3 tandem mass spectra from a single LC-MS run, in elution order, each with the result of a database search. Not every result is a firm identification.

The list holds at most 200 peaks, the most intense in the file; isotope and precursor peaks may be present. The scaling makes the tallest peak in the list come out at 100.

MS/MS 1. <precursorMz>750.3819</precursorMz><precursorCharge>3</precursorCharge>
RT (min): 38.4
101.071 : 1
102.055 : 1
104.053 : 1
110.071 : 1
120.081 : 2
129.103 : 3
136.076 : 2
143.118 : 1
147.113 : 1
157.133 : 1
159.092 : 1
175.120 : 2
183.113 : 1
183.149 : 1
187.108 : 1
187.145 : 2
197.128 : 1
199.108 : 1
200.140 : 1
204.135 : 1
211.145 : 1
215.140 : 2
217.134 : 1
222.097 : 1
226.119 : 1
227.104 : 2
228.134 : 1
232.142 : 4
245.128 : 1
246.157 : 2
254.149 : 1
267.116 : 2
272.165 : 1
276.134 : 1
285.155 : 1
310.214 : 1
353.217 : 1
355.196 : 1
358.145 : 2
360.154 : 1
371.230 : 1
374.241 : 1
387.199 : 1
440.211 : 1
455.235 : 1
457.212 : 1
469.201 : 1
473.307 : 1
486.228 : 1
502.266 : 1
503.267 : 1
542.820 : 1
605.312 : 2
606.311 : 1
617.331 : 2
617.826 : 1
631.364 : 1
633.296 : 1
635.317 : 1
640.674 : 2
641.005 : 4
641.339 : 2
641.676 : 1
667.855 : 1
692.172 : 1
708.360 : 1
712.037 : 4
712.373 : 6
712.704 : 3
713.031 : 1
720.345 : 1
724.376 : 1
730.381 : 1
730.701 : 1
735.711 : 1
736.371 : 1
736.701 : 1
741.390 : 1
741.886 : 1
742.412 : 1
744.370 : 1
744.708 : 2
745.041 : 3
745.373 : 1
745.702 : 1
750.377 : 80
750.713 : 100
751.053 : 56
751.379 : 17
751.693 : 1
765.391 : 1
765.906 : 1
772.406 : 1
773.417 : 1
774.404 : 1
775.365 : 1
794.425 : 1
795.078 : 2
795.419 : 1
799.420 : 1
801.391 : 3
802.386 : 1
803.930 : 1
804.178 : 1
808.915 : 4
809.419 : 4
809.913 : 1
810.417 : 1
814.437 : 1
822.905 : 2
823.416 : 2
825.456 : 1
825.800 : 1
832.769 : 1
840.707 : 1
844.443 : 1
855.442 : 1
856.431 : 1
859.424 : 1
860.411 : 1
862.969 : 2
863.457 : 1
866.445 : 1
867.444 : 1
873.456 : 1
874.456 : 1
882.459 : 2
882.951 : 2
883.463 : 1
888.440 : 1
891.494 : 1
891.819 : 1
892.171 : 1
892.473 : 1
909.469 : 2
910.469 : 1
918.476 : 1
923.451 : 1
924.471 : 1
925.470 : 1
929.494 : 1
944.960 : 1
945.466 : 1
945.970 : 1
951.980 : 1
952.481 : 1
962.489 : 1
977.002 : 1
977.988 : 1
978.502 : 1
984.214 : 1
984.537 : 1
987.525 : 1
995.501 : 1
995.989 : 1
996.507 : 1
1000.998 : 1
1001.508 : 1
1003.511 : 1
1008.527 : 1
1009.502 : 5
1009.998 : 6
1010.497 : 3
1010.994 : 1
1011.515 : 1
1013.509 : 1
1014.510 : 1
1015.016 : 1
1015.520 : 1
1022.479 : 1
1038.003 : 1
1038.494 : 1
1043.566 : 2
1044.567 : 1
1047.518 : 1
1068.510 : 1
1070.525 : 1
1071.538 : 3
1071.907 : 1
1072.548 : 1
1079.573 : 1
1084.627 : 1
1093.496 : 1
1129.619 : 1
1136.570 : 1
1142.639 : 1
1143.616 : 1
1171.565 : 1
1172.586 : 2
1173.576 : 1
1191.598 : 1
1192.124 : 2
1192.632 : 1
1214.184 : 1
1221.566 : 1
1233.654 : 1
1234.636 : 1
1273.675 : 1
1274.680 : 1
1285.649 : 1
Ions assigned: y(1) +R (175.120) | y(2) +G (232.142) | y(5) +MLE (605.312) | y(6) +D (720.345) | y(14)^2+ (808.915) | y(15)^2+ +F (882.459) | y(16)^3+ +R (640.674) | y(18)^3+ +VD (712.037) | b(4) (486.228) | b(5) +F (633.296) | b(7) +PA (801.391) | b(9) +PL (1011.515) | b(13)^2+ (765.391) | b(14)^2+ +D (822.905) | b(15)^2+ +M (888.440) | b(16)^2+ +L (944.960) | b(17)^2+ +E (1009.502) | b(18)^2+ +G (1038.003) | y(7)-17 (859.424) | y(8)-17 (1022.479) | y(9)-17 (1093.496) | y(10)-17 (1221.566) | y(15)-18^2+ (873.456) | y(16)-17^2+ (951.980) | b(4)-17 (469.201) | b(17)-17^2+ (1000.998) | a(2) (187.108) | precursor-18^3+ (744.370) | precursor-17^3+ (744.708) | precursor^3+ (750.377) | immonium Q (101.071) | immonium E (102.055) | immonium M (104.053) | immonium F (120.081) | immonium Y (136.076) | y(5) isotope (606.311) | y(16)^3+ isotope (641.005) | y(16)^3+ 2nd isotope (641.339) | y(16)^3+ 3rd isotope (641.676) | y(18)^3+ isotope (712.373) | y(18)^3+ 2nd isotope (712.704) | precursor-17^3+ isotope (745.041) | precursor-17^3+ 2nd isotope (745.373) | precursor-17^3+ 3rd isotope (745.702) | precursor^3+ isotope (750.713) | precursor^3+ 2nd isotope (751.053) | y(14)^2+ isotope (809.419) | b(16)^2+ isotope (945.466) | b(16)^2+ 2nd isotope (945.970) | y(16)-17^2+ isotope (952.481) | b(17)-17^2+ isotope (1001.508) | b(17)^2+ isotope (1009.998) | b(17)^2+ 2nd isotope (1010.497) | b(17)^2+ 3rd isotope (1010.994)
First choice: DVDRFPAPLQAYRDMLEGR (prob. 0.99)
Modified residues: none
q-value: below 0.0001
Taxon: Nitratidesulfovibrio vulgaris
Observed mass: 2248.124 Da
Looks chimeric with: ATVVLFEGVTPGAVDYSAVVQK [z=3] - y(1) (147.113) | b(4) (371.230) | y(3) (374.241) | y(4) (473.307) | y(8) (909.469) | y(10) (1079.573) | y(12) (1233.654)

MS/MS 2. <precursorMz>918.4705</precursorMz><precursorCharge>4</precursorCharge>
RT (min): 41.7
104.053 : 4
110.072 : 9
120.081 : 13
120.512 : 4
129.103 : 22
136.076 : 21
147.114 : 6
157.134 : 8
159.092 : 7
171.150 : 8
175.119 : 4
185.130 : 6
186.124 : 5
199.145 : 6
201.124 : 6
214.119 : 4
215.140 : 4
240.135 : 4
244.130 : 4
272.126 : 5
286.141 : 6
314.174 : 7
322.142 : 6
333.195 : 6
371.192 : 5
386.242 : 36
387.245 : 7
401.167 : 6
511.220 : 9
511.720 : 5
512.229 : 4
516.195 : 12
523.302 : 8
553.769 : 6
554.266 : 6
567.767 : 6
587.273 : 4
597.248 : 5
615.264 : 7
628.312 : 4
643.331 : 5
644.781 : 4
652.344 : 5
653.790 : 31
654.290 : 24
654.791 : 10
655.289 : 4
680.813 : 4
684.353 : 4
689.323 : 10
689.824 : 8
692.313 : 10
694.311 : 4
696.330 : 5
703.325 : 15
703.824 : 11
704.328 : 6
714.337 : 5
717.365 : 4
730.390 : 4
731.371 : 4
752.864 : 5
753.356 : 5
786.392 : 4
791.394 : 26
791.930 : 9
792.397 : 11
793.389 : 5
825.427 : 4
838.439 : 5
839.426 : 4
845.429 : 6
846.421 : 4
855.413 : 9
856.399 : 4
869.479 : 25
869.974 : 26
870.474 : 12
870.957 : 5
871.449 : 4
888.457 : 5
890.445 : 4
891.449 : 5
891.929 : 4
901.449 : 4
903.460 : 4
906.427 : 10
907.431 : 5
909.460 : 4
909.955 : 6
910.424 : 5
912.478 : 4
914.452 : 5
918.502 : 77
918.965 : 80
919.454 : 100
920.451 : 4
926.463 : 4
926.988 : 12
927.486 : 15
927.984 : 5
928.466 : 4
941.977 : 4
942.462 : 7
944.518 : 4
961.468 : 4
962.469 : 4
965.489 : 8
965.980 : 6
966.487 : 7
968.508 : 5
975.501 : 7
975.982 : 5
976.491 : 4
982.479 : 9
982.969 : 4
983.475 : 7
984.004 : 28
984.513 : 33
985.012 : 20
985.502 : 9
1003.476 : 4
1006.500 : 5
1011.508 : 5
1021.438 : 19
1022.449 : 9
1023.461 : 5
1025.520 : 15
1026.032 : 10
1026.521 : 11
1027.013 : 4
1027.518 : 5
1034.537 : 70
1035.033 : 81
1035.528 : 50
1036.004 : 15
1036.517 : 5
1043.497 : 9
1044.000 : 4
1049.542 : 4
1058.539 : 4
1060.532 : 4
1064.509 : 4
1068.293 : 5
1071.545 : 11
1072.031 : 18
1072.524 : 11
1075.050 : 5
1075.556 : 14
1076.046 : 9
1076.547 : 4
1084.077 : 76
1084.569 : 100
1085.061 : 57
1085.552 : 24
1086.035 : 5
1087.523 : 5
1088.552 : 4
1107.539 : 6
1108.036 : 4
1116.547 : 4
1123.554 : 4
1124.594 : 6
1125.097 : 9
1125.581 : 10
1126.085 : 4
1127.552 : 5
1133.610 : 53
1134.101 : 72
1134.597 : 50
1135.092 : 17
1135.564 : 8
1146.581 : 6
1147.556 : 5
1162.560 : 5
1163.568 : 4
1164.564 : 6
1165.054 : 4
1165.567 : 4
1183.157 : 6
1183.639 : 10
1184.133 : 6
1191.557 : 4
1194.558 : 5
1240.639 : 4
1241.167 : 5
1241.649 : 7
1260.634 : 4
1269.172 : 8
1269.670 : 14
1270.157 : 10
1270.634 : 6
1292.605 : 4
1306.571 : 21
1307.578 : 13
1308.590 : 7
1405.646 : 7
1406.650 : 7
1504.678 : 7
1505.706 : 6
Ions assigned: y(1) +K (147.114) | y(4) +PAA (386.242) | y(5) +H (523.302) | y(6) +E (652.344) | y(8) +SV (838.439) | y(12)^2+ (684.353) | y(16)^2+ (869.479) | y(17)^2+ +D (926.988) | y(18)^2+ +N (984.004) | y(19)^2+ +T (1034.537) | y(20)^2+ +V (1084.077) | y(21)^2+ +V (1133.610) | y(22)^2+ +V (1183.157) | y(23)^2+ +D (1240.639) | y(24)^2+ +G (1269.172) | y(32)^4+ (871.449) | b(6) (692.313) | b(7) +V (791.394) | b(8) +D (906.427) | b(9) +D (1021.438) | b(9)^2+ (511.220) | b(10)^2+ +L (567.767) | b(11) +G (1191.557) | b(12) +D (1306.571) | b(12)^2+ (653.790) | b(13) +V (1405.646) | b(13)^2+ (703.325) | b(14)^2+ +V (752.864) | b(17)^2+ +VTN (909.955) | b(25)^3+ (901.449) | y(1)-18 (129.103) | y(2)-17 (201.124) | y(18)-17^2+ (975.501) | y(19)-18^2+ (1025.520) | y(20)-18^2+ (1075.050) | y(20)-17^2+ (1075.556) | y(21)-18^2+ (1124.594) | y(24)-17^2+ (1260.634) | b(6)-64 (628.312) | b(11)-64 (1127.552) | b(11)-18^2+ (587.273) | b(12)-18^2+ (644.781) | b(13)-18^2+ (694.311) | b(15)-18^2+ (793.389) | b(21)-17^2+ (1087.523) | int(VV-28) (171.150) | int(VV) (199.145) | int(TI) (215.140) | int(PAA) (240.135) | int(DK) (244.130) | int(GDV) (272.126) | int(DLG) (286.141) | int(DVV) (314.174) | int(GDVV) (371.192) | int(DDLG) (401.167) | immonium M (104.053) | immonium H (110.072) | y(4) isotope (387.245) | b(9)^2+ isotope (511.720) | b(12)^2+ isotope (654.290) | b(12)^2+ 2nd isotope (654.791) | b(12)^2+ 3rd isotope (655.289) | b(13)^2+ isotope (703.824) | b(13)^2+ 2nd isotope (704.328) | b(7) isotope (792.397) | y(16)^2+ isotope (869.974) | y(16)^2+ 2nd isotope (870.474) | b(8) isotope (907.431) | y(17)^2+ isotope (927.486) | y(17)^2+ 2nd isotope (927.984) | y(18)^2+ isotope (984.513) | y(18)^2+ 2nd isotope (985.012) | b(9) isotope (1022.449) | b(9) 2nd isotope (1023.461) | y(19)^2+ isotope (1035.033) | y(19)^2+ 2nd isotope (1035.528) | y(21)-18^2+ isotope (1125.097) | y(24)^2+ isotope (1269.670) | b(12) isotope (1307.578) | b(12) 2nd isotope (1308.590) | b(13) isotope (1406.650)
First choice: GMDKM(+15.99)LVDDLGDVVVTNDGVTILREMSVEHPAAK (prob. 0.55); else GM(+15.99)DKMLVDDLGDVVVTNDGVTILREMSVEHPAAK (prob. 0.35)
Observed mass: 3669.853 Da

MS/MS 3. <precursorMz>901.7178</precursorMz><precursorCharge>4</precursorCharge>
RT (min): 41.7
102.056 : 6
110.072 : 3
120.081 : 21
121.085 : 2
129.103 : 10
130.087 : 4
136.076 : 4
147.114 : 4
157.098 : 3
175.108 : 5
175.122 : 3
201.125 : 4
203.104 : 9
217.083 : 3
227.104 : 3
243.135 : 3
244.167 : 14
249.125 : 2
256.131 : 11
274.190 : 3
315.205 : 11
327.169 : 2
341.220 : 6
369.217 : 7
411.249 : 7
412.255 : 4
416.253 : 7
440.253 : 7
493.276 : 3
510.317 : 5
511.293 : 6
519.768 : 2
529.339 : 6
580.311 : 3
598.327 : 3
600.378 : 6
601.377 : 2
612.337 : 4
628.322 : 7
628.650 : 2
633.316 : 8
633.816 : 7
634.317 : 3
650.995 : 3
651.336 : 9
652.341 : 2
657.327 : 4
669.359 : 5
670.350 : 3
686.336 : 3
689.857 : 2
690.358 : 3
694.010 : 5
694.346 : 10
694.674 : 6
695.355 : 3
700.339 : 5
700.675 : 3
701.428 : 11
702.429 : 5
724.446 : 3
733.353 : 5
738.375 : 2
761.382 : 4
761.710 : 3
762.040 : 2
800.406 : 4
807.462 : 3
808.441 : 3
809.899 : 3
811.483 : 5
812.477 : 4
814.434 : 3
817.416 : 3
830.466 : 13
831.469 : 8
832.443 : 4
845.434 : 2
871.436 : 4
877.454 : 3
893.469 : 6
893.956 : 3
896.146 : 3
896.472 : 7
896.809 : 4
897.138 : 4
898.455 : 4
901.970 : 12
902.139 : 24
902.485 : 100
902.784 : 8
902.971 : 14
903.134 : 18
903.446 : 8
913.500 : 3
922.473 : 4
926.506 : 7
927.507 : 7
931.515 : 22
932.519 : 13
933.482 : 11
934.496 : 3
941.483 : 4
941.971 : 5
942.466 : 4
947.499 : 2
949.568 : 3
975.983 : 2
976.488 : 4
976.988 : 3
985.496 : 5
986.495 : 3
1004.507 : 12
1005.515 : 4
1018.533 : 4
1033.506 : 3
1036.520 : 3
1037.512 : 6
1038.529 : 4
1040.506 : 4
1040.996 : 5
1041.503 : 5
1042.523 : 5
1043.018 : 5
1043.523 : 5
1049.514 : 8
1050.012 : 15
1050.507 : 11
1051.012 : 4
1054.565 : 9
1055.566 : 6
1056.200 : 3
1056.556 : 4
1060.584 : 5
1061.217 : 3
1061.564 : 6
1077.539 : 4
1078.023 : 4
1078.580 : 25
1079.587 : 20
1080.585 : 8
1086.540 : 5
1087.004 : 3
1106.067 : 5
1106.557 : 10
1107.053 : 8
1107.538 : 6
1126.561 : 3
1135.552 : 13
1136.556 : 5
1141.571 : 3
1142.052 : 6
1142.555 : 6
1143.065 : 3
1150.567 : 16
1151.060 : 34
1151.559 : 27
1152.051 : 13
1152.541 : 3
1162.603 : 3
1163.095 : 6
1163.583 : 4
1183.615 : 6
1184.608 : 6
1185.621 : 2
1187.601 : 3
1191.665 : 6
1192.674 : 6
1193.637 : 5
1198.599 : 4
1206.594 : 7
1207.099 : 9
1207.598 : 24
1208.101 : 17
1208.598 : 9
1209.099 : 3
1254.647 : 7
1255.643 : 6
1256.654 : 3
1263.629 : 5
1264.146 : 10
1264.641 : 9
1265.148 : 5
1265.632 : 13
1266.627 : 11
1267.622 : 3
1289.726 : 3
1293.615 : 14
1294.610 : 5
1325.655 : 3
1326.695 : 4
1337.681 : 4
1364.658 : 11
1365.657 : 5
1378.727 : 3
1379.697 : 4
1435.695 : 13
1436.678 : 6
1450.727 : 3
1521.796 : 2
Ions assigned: y(1) +K (147.114) | y(2) +P (244.167) | y(3) +A (315.205) | y(4) +T (416.253) | y(5) +L (529.339) | y(6) +A (600.378) | y(7) +T (701.428) | y(8) +E (830.466) | y(9) +T (931.515) | y(10) +F (1078.580) | y(11) +L (1191.665) | y(25)^3+ (898.455) | b(2) +TT (203.104) | b(7) (686.336) | b(8) +K (814.434) | b(11) +PFE (1187.601) | b(20)^2+ (1042.523) | b(22)^2+ +SE (1150.567) | b(24)^2+ +LL (1263.629) | y(1)-18 (129.103) | y(1)-17 (130.087) | y(9)-18 (913.500) | y(10)-18 (1060.584) | y(10)-17 (1061.564) | b(9)-18 (893.469) | b(20)-18^2+ (1033.506) | b(21)-17^2+ (1077.539) | b(22)-18^2+ (1141.571) | b(22)-17^2+ (1142.052) | b(23)-17^2+ (1198.599) | b(24)-18^2+ (1254.647) | a(2) (175.108) | int(PEGSIK) (612.337) | immonium E (102.056) | immonium F (120.081) | immonium F isotope (121.085) | y(6) isotope (601.377) | y(7) isotope (702.429) | y(8) isotope (831.469) | y(9) isotope (932.519) | b(20)^2+ isotope (1043.018) | b(20)^2+ 2nd isotope (1043.523) | y(10) isotope (1079.587) | y(10) 2nd isotope (1080.585) | b(22)-17^2+ isotope (1142.555) | b(22)-17^2+ 2nd isotope (1143.065) | b(22)^2+ isotope (1151.060) | b(22)^2+ 2nd isotope (1151.559) | y(11) isotope (1192.674)
First choice: TTPEGSIKPFEGKPEAGDLESELLFTETALTAPK (prob. 0.90)
Modified residues: none
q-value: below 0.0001
Taxon: Nitratidesulfovibrio vulgaris
Observed mass: 3602.842 Da
Looks chimeric with: SPAIAASAMATVDELSGGR [z=2] - b(3) (256.131) | b(4) (369.217) | b(5) (440.253) | b(6) (511.293) | b(7) (598.327) | b(8) (669.359) | y(7) (733.353) | b(9) (800.406) | b(10) (871.436) | y(10) (1004.507) | y(11) (1135.552) | y(13) (1293.615) | y(14) (1364.658) | y(15) (1435.695)

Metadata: The study covers Nitratidesulfovibrio vulgaris str. Hildenborough and Methanococcus maripaludis S2. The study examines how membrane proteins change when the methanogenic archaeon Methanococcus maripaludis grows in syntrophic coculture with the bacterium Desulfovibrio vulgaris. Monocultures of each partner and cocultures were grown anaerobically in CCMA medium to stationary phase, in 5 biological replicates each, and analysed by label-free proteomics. Recorded for this sample: material: whole cells; medium: CCMA medium, anaerobic, 37 °C; time: stationary phase. Digested with trypsin. For these measurements the instrument was Orbitrap Exploris 480 and fragmentation was done by HCD.